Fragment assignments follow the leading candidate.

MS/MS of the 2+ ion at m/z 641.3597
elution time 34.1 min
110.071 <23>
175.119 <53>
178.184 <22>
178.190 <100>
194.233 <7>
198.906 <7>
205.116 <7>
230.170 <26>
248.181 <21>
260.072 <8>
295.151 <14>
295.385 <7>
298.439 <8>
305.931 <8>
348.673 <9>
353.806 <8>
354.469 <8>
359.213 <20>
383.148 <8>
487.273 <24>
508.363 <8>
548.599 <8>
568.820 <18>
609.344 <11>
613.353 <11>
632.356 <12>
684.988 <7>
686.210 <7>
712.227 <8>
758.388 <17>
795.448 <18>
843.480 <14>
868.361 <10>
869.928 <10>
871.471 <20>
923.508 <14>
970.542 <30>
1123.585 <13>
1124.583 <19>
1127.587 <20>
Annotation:
m/z 175.119: y(1)
m/z 795.448: y(7)
m/z 923.508: y(8)
m/z 359.213: b(1)
m/z 487.273: b(2)
m/z 758.388: b(5)
m/z 871.471: b(6)
m/z 970.542: b(7)
m/z 295.151: y(2)-NH3
m/z 843.480: a(6)
m/z 632.356: precursor-H2O^2
m/z 110.071: imm H
m/z 230.170: tag ion
Shortlist:
1. [+229.1629]-EQPSSIVHR (confident)
Elemental formula: C52[13C]4H93N16[15N]O17
Bond coverage: 6 of 8
Source protein: EGF-containing fibulin-like extracellular matrix protein 2 (EFEMP2, O95967)
Location: 338-346
Measured neutral mass: 1280.705 Da
Order not fixed by the main ion series: P3-S5

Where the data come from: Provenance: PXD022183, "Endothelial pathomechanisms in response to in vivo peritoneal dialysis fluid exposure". In terms of species, the sample is from Homo sapiens. The proteins underwent trypsin digestion. The instrument in this experiment was Q Exactive; ions were fragmented by HCD.